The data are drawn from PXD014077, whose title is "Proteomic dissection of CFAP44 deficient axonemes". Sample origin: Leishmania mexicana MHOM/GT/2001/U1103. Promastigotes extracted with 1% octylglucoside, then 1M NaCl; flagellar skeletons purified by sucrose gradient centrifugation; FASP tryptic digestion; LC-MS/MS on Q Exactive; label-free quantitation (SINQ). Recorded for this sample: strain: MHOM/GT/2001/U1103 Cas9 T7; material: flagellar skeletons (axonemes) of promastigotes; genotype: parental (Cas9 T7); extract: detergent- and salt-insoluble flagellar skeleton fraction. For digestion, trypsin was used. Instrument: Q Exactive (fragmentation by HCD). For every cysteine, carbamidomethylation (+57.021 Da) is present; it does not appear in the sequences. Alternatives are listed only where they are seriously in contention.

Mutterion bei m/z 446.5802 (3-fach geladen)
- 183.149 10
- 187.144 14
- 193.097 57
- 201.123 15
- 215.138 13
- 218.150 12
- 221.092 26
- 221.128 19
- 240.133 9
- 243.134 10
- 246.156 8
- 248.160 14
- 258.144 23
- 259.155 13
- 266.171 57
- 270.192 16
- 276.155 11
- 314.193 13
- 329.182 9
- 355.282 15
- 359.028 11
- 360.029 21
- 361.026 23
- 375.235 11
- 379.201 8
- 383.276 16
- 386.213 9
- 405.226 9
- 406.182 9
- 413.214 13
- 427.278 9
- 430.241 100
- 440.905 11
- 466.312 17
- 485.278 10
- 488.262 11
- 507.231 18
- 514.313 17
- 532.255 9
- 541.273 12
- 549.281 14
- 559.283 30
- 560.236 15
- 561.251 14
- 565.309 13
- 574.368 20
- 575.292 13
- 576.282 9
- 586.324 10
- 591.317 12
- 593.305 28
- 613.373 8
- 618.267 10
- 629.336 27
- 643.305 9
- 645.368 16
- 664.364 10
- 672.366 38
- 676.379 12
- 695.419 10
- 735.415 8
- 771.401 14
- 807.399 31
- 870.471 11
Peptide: RFTTSVDSLRR
Reliability: 90%
Also possible: none in contention
Modifications: none
Monoisotopic mass: 1336.7211 Da
Precursor error: -1.8 ppm
Explained intensity: 24%
Precursor neutral mass: 1336.719 Da
What each peak is:
- 183.149 10 [?]
- 187.144 14 [?]
- 193.097 57 [?]
- 201.123 15 [?]
- 215.138 13 [?]
- 218.150 12 [?]
- 221.092 26 [?]
- 221.128 19 [?]
- 240.133 9 [?]
- 243.134 10 [?]
- 246.156 8 [?]
- 248.160 14 [?]
- 258.144 23 [?]
- 259.155 13 [?]
- 266.171 57 [y4^2]
- 270.192 16 [?]
- 276.155 11 [?]
- 314.193 13 [y2-17]
- 329.182 9 [?]
- 355.282 15 [?]
- 359.028 11 [?]
- 360.029 21 [?]
- 361.026 23 [?]
- 375.235 11 [?]
- 379.201 8 [?]
- 383.276 16 [?]
- 386.213 9 [?]
- 405.226 9 [b3]
- 406.182 9 [?]
- 413.214 13 [?]
- 427.278 9 [y3-17]
- 430.241 100 [?]
- 440.905 11 [precursor-17^3]
- 466.312 17 [?]
- 485.278 10 [?]
- 488.262 11 [b4-18]
- 507.231 18 [?]
- 514.313 17 [y4-17]
- 532.255 9 [?]
- 541.273 12 [?]
- 549.281 14 [?]
- 559.283 30 [?]
- 560.236 15 [?]
- 561.251 14 [?]
- 565.309 13 [a5]
- 574.368 20 [?]
- 575.292 13 [b5-18]
- 576.282 9 [b5-17]
- 586.324 10 [?]
- 591.317 12 [y10^2]
- 593.305 28 [b5]
- 613.373 8 [?]
- 618.267 10 [?]
- 629.336 27 [y5-17]
- 643.305 9 [?]
- 645.368 16 [?]
- 664.364 10 [?]
- 672.366 38 [?]
- 676.379 12 [?]
- 695.419 10 [?]
- 735.415 8 [?]
- 771.401 14 [?]
- 807.399 31 [b7]
- 870.471 11 [?]